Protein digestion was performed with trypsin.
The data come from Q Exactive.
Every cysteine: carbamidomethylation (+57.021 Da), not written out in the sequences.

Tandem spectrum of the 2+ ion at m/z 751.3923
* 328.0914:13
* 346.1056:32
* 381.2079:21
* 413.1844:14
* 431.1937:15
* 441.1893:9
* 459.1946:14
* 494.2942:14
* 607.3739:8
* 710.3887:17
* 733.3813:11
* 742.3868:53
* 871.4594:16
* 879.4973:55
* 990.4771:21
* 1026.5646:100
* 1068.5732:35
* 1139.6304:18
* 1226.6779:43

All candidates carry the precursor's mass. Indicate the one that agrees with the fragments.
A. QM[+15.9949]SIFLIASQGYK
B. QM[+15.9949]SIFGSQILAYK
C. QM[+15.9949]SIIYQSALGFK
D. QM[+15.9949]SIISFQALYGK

Answer: B (QM[+15.9949]SIFGSQILAYK). Count of matched b and y ions: 4 for A, 7 for B, 3 for C and 3 for D.

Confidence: 99%
Marked peaks: b3-NH3 (346.1056), y3 (381.2079), b4-NH3 (459.1946), y4 (494.2942), y5 (607.3739), p-H2O²⁺ (742.3868), y8 (879.4973), b9-H2O (990.4771), y9 (1026.5646), y10 (1139.6304), y11 (1226.6779)